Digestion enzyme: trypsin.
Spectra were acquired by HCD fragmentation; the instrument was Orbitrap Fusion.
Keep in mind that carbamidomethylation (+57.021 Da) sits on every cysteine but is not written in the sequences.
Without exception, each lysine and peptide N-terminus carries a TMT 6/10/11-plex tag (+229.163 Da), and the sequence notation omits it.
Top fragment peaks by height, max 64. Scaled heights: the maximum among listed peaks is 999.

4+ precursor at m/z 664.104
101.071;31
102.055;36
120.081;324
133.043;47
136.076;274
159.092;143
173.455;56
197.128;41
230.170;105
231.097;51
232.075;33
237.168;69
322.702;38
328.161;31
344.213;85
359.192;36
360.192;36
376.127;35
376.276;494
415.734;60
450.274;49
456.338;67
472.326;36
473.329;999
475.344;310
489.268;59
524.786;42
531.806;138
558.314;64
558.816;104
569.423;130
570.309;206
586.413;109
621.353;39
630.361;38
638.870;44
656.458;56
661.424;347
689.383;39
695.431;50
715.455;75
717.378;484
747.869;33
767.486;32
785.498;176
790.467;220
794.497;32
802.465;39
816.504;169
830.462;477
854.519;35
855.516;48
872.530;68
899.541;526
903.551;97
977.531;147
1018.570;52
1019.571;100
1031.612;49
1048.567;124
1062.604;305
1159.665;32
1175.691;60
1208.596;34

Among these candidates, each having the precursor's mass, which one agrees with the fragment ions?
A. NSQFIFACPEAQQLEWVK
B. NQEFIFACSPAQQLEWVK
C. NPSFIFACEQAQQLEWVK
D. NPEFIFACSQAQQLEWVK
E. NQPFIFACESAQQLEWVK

The answer is NPEFIFACSQAQQLEWVK, option D. Matched ions (b and y): 8 for A, 8 for B, 8 for C, 14 for D and 8 for E.

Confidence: 0.99
Annotation:
- y1, 376.276
- y2, 475.344
- y3, 661.424
- y4, 790.467
- y5, 903.551
- y6, 1031.612
- y7, 1159.665
- b1, 344.213
- b3, 570.309
- b4, 717.378
- b5, 830.462
- b6, 977.531
- b7, 1048.567
- b8, 1208.596
- y3-NH3^2, 322.702
- a4, 689.383
- a5, 802.465
- int AC, 232.075
- int QAQ, 328.161
- int CSQ, 376.127
- imm(Q), 101.071
- imm(E), 102.055
- imm(F), 120.081
- imm(C(cam)), 133.043
- imm(W), 159.092
- intact tag, 230.170
Further peaks fit a co-eluting peptide: LILSENYLTELPK (3+), giving b2 456.338, y2 473.329, b3 569.423, y3 586.413, b4 656.458, y4 715.455, b5 785.498, y5 816.504, b6 899.541, b7 1062.604, b8 1175.691